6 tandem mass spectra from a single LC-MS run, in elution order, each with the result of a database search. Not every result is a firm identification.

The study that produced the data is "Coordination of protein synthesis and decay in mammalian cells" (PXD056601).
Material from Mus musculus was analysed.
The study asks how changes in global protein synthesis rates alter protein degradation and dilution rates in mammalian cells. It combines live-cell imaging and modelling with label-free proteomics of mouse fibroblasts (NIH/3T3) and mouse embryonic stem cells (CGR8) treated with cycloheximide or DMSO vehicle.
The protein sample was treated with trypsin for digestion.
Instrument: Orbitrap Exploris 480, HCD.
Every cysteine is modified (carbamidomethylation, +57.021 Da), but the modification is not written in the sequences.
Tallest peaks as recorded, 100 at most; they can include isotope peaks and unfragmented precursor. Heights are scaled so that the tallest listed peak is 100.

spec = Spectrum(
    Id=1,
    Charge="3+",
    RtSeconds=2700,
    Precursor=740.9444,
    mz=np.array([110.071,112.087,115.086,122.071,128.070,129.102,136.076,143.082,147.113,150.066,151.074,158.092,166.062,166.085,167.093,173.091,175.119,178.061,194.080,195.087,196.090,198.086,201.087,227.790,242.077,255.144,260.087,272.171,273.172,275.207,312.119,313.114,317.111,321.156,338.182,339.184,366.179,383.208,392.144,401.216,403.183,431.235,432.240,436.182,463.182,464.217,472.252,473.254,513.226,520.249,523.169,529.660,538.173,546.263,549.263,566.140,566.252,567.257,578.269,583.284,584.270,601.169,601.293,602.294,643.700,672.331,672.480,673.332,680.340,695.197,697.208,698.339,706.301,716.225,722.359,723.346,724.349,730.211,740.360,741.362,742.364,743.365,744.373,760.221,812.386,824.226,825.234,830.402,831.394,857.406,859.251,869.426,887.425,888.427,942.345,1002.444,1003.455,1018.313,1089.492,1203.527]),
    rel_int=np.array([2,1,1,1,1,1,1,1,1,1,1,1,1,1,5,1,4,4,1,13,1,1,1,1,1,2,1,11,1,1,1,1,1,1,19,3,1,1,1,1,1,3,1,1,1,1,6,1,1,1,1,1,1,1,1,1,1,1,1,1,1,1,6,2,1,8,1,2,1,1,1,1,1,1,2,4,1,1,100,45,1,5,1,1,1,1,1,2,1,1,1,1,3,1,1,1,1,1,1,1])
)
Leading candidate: GHPSAGAEEEGGSDGSAAEAEPR + an iron(III) ion in place of three protons (+52.911 Da) (site open)
P(correct): 90%
Fragment annotation:
b2: 195.087
y2: 272.171
y6: 672.331
y4: 472.252
y5: 601.293
y7: 743.365
a2: 167.093
y1: 175.119
y9: 887.425
y6 13C: 673.332
immonium H: 110.071
y8: 830.402
y2-17: 255.144
y5 13C: 602.294
y3: 401.216
y5-18: 583.284
y7 13C: 744.373
y10: 1002.444
y5-17: 584.270
y2 13C: 273.172
y9 13C: 888.427
y4 13C: 473.254
b2 13C: 196.090
internal AE: 201.087
internal AA-28: 115.086
b7: 578.269
y13: 1203.527
y8-18: 812.386
b10: 1018.313
internal GSD: 260.087
internal PSAGAE[Cation:Fe]: 566.140
y10 13C: 1003.455
b8: 760.221
y3-18: 383.208
y9-18: 869.426
y1-17: 158.092
internal GGSD: 317.111
internal GSD-18: 242.077
internal AA: 143.082
y11: 1089.492
internal AE-28: 173.091
immonium R-17: 112.087
b11^2: 538.173

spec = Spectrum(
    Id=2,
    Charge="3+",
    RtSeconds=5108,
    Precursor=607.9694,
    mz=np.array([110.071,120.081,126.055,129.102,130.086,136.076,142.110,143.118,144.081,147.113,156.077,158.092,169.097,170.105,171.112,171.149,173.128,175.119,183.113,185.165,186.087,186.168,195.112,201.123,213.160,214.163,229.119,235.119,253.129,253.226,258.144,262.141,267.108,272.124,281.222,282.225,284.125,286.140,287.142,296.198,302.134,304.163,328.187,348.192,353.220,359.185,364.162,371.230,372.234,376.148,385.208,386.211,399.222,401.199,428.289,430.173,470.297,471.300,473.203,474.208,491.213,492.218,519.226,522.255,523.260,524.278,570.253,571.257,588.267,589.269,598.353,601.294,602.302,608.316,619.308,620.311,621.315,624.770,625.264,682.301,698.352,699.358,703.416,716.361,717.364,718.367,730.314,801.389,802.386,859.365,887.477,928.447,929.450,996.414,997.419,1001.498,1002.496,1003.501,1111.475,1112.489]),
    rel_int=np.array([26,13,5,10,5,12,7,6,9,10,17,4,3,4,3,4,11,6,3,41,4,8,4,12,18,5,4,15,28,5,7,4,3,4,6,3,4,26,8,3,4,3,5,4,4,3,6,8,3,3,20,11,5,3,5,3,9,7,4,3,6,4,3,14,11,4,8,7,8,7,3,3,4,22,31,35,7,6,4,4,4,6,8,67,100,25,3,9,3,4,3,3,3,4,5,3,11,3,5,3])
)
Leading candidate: ISLFLHNSEVYHEPH
P(correct): 99%
Mods: none; Monoisotopic mass: 1820.8846 Da; Error: +1.0 ppm; Share of listed intensity explained: 18%; Peptide ends: one end was not made by the enzyme
Fragment annotation:
y2: 253.129
immonium H: 110.071
y1: 156.077
y2-18: 235.119
immonium F: 120.081
b2: 201.123
immonium Y: 136.076
a2: 173.128
y10^2: 624.770
y3-18: 364.162
y8: 997.419
y9: 1111.475
prec-17^3: 602.302
y5: 682.301
b3-18: 296.198
y4: 519.226
b2-18: 183.113

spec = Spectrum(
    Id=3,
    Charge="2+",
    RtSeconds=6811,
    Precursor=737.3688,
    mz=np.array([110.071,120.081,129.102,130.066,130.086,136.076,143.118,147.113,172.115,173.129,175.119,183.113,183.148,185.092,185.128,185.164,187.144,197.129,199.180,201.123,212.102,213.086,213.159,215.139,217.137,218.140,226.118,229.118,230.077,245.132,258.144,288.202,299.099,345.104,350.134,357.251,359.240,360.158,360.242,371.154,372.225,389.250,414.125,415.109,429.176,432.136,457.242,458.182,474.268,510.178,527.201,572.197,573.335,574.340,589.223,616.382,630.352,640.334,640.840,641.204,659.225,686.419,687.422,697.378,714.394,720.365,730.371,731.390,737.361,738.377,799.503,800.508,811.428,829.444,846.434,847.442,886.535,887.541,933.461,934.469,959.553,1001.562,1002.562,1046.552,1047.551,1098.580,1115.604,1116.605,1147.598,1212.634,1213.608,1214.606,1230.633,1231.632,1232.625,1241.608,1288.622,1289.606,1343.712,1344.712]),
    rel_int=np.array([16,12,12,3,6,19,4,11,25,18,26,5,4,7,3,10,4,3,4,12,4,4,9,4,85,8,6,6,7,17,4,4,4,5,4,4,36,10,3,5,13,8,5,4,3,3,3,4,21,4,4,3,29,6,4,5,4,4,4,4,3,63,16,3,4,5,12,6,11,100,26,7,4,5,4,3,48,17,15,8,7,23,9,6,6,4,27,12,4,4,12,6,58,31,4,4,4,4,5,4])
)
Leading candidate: unidentified

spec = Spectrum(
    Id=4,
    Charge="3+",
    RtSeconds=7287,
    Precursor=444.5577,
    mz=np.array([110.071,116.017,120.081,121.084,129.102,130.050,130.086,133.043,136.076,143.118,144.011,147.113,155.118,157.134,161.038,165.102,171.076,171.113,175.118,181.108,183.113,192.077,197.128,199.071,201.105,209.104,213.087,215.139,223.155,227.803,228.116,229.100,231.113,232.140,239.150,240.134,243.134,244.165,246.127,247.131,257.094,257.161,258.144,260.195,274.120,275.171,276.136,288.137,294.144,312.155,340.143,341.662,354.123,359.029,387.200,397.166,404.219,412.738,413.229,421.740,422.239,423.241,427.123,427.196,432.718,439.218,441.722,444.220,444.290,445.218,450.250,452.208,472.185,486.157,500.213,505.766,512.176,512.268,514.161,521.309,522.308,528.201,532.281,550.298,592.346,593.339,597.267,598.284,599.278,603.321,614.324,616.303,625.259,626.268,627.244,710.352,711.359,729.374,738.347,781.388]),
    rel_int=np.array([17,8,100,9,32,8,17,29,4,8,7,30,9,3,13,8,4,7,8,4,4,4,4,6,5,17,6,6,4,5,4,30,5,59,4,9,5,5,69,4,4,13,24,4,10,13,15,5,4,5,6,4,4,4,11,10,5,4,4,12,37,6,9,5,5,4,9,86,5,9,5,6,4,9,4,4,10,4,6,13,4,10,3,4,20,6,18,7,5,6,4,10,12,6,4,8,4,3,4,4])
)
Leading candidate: CIESLIAVFQK with an aluminium ion in place of three protons (+23.958 Da); the site is not settled
P(correct): 90%
Fragment annotation:
immonium F: 120.081
a2: 246.127
y3: 422.239
y1-18: 129.102
y1: 147.113
a1: 133.043
y2-17: 258.144
y5: 592.346
y1-17: 130.086
y2: 275.171
y4: 521.309
y2-18: 257.161
b2: 274.120
b3: 427.123
a4: 486.157
immonium F 13C: 121.084
y3 13C: 423.241
b4: 514.161
y4 13C: 522.308
internal IE[Cation:Al]S: 354.123
a2 13C: 247.131
b5: 627.244

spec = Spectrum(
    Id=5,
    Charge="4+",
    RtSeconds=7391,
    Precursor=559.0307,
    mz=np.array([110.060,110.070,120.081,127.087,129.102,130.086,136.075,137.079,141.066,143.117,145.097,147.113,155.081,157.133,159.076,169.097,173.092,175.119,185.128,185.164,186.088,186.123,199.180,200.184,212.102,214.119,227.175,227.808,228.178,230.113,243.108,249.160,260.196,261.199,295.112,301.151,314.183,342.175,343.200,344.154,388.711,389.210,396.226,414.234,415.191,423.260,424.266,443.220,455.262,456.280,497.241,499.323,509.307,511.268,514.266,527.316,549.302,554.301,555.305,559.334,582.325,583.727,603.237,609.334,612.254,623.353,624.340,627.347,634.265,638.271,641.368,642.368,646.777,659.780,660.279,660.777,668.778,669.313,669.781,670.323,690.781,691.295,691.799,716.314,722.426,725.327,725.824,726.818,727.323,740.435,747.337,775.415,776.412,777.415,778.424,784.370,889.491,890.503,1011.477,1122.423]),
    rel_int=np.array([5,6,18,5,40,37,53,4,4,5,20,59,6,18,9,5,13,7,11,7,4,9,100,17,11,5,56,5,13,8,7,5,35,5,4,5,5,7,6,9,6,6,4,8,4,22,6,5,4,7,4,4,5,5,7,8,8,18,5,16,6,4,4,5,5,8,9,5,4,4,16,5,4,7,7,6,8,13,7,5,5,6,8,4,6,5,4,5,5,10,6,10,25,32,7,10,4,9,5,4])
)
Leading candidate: ILATGANVILTTGGIDDM[Oxidation]YLK with a calcium ion in place of two protons (+37.947 Da) (unlocalised)
P(correct): 90%
Fragment annotation:
a2: 199.180
y1: 147.113
b2: 227.175
immonium Y: 136.075
y1-18: 129.102
y1-17: 130.086
y2: 260.196
y3: 423.260
internal AT-28: 145.097
internal LA-28: 157.133
a2 13C: 200.184
b7: 641.368
b2 13C: 228.178
internal AT: 173.092
internal LA: 185.128
internal ATG-18: 212.102
b8: 740.435
internal TGAN: 344.154
internal TG: 159.076
b7-17: 624.340
internal NV-28: 186.123
b6: 527.316
internal ATG: 230.113
b7-18: 623.353
internal GANV: 342.175
internal GAN: 243.108
b5: 456.280
internal AT-18: 155.081
b8-18: 722.426
y13^2: 747.337
y3 13C: 424.266
internal LATG: 343.200
b7 13C: 642.368
internal ATGA: 301.151
y2 13C: 261.199
internal NV: 214.119
b6-18: 509.307
a6: 499.323
y10^2: 583.727
immonium Y 13C: 137.079
y11^2: 634.265
internal TG-18: 141.066
internal AN: 186.088

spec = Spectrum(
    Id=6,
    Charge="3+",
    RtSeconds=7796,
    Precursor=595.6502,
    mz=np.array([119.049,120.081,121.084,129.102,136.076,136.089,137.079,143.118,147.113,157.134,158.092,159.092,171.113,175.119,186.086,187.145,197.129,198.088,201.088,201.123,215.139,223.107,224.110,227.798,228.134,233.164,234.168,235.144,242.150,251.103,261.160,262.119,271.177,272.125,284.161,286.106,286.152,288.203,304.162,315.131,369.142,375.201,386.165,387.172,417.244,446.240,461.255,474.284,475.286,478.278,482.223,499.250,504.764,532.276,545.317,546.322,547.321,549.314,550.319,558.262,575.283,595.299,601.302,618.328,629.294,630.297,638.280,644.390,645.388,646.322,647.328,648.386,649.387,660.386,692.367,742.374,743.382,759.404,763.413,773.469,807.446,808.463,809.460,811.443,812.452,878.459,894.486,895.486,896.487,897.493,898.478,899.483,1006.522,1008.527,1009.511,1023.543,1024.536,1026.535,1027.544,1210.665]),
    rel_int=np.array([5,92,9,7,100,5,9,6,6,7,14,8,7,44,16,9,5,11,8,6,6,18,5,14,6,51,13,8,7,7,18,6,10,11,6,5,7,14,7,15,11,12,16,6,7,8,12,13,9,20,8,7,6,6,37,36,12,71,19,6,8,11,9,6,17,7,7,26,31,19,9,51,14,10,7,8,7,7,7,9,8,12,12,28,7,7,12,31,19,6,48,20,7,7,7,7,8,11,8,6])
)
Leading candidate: FLNAEALQSYVAW[Trp->Kynurenin]LR
P(correct): 90%
Mods: oxidation to kynurenine on W13; Monoisotopic mass: 1783.9257 Da; Error: +1.7 ppm; Share of listed intensity explained: 65%
Fragment annotation:
immonium Y: 136.076
immonium F: 120.081
y4: 549.314
y5: 648.386
a2: 233.164
y7: 898.478
y1: 175.119
y6: 811.443
y7 13C: 899.483
y3: 478.278
b6: 646.322
y4 13C: 550.319
internal SY-28: 223.107
b2: 261.160
b6-17: 629.294
internal NA: 186.086
internal NAEA: 386.165
internal NAE: 315.131
y2: 288.203
y1-17: 158.092
y5 13C: 649.387
a2 13C: 234.168
y3-17: 461.255
b3: 375.201
y8: 1026.535
internal AEA: 272.125
y2-17: 271.177
immonium Y 13C: 137.079
immonium F 13C: 121.084
b6 13C: 647.328
b7-17: 742.374
internal AE: 201.088
immonium W: 159.092
y8 13C: 1027.544
b5: 575.283
b4: 446.240
y6 13C: 812.452
internal LQ: 242.150
internal SY: 251.103
internal VA: 171.113
y8-17: 1009.511
b7: 759.404
b6-17 13C: 630.297
y8-18: 1008.527
b7-17 13C: 743.382
internal NAEA 13C: 387.172
internal AW[Trp->Kynurenin]: 262.119
internal VA-28: 143.118
internal LN: 228.134
a6: 618.328
y10: 1210.665
y8-18^2: 504.764
internal SY-28 13C: 224.110